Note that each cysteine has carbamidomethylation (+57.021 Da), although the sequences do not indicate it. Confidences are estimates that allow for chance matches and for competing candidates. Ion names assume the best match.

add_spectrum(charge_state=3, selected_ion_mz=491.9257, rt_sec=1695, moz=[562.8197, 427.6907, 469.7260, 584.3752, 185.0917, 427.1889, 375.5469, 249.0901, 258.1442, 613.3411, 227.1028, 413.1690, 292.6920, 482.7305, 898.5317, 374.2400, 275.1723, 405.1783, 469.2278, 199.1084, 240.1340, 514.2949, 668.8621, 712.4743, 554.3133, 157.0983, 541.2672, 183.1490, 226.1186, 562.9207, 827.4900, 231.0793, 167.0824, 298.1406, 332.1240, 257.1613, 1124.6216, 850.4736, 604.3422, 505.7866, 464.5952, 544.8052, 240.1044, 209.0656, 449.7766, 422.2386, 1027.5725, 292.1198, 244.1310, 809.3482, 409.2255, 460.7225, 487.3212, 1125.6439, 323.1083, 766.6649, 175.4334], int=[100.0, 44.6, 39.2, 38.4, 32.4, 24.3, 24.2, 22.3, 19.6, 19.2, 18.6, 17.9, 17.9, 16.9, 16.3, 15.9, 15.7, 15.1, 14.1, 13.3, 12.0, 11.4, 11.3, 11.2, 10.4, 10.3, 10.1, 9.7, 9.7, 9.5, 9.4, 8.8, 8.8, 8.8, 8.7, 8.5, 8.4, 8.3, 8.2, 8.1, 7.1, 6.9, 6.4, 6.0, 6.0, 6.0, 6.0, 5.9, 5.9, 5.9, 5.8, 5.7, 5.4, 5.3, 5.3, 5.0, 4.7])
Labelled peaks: y2 (275.17), y3 (374.24), y4 (487.32), y5 (584.38), y5²⁺ (292.69), y6 (712.47), y7 (827.49), y8 (898.53), y8²⁺ (449.78), y9 (1027.57), y9²⁺ (514.29), y10 (1124.62), y10²⁺ (562.82), y10³⁺ (375.55), y11²⁺ (613.34), b2 (249.09), y2-H2O (257.16), y2-NH3 (258.14), y9-NH3²⁺ (505.79), y10-NH3²⁺ (554.31), y11-H2O²⁺ (604.34), b2-CH4SO (185.09), b2-H2O (231.08), b3-H2O (332.12), int(TP) (199.11), int(PE) (227.10), int(DK) (244.13), int(PEA) (298.14), int(PEAD) (413.17)
Proposed sequence: M(+15.99)TTPEADKPIVQK
Reliability: 0.99
Runners-up: none close
Modifications: oxidation on M1; Formula: C63H108N16O22S; Calculated mass: 1472.7545 Da; Error: +0.5 ppm; Matched intensity: 61%; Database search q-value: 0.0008; Protein: Vitellogenin (RvY_01073-1, A0A1D1UL42); Protein positions: 397-409; Species: Ramazzottius varieornatus; Cleavage: one end was not made by the enzyme; Order not fixed by the main ion series: M1-T2, Q12-K13

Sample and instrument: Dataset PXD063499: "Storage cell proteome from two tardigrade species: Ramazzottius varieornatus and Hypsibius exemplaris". The study covers Ramazzottius varieornatus and Hypsibius exemplaris. Sample details: material: storage cells; treatment: starved 48 h. The proteins were cleaved with trypsin. Instrument used: Orbitrap Exploris 480. Fragmentation used: HCD.